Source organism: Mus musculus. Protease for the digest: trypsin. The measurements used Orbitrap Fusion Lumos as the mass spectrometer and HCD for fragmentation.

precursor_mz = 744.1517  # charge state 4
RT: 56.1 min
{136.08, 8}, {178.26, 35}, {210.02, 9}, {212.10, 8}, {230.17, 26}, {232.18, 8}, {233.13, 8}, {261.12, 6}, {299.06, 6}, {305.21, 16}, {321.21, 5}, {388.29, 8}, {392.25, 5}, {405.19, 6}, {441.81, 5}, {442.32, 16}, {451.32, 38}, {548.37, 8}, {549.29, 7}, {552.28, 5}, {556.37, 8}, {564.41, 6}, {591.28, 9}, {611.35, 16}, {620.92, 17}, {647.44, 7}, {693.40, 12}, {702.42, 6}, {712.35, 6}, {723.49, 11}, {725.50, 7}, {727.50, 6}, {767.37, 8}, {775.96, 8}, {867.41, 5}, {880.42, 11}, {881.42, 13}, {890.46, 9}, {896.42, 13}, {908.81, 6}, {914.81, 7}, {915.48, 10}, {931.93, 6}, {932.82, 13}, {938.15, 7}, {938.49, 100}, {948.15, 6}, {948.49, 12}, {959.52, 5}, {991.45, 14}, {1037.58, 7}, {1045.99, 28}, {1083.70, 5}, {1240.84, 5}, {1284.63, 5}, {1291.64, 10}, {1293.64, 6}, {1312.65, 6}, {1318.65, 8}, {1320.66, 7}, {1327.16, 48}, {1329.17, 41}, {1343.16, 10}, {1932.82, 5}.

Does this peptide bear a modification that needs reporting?
Yes. Present: a TMTpro tag on the N-terminus, carbamidomethylation on C2, a TMTpro tag on K15 and a TMTpro tag on K16.

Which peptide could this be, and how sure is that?
(+304.21)-SC(+57.02)SQEERIEFYELDK(+304.21)K(+304.21)
Probability correct: 99%
Next best: -

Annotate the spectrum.
136.08 → imm. Y
305.21 → whole tag
392.25 → b1
442.32 → y2^2
451.32 → y1
552.28 → b2
556.37 → y4^2
591.28 → b7^2
693.40 → y11^3
702.42 → y6^2
712.35 → b9^2
767.37 → b4
775.96 → y7^2
867.41 → b11^2
896.42 → b5
931.93 → b12^2
1045.99 → b14^2

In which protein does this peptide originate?
Phosphomannomutase 2 (Pmm2, Q9Z2M7), residues 131 to 146.

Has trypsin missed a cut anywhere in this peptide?
missed=2; after R7 and K15.

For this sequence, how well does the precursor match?
Calc. m/z 744.1507, error +1.4 ppm.

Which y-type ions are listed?
y1, y2, y4, y6, y7 and y11.